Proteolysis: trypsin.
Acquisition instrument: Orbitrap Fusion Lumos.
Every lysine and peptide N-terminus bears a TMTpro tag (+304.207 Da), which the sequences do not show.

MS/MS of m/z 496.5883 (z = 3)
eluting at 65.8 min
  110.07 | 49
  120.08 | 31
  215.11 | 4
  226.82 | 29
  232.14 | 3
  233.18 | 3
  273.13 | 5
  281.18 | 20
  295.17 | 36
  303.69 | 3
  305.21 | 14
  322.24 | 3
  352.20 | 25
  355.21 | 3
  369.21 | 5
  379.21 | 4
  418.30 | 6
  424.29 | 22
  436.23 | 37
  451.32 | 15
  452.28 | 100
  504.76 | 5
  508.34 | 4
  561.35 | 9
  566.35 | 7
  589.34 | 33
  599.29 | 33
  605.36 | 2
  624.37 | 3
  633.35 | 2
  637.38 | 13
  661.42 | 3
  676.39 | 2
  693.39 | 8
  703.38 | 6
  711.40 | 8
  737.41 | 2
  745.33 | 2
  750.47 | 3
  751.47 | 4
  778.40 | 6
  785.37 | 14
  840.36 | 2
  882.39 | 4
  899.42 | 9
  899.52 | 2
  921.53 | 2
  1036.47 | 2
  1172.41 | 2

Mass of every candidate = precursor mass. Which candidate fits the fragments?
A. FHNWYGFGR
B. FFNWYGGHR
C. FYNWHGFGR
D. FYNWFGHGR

The answer is A. Series b and y, matched ions: 12 for A, 2 for B, 5 for C and 3 for D.

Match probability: 99%
Peak assignments:
| m/z | ion |
|---|---|
| 110.07 | immonium H |
| 120.08 | immonium F |
| 215.11 | y(2)-NH3 |
| 232.14 | y(2) |
| 295.17 | b(2)^2 |
| 305.21 | whole tag |
| 352.20 | b(3)^2 |
| 379.21 | y(3) |
| 424.29 | a(1) |
| 436.23 | y(4) |
| 452.28 | b(1) |
| 561.35 | a(2) |
| 589.34 | b(2) |
| 599.29 | y(5) |
| 703.38 | b(3) |
| 785.37 | y(6) |
| 882.39 | y(7)-NH3 |
| 899.42 | y(7) |
| 1036.47 | y(8) |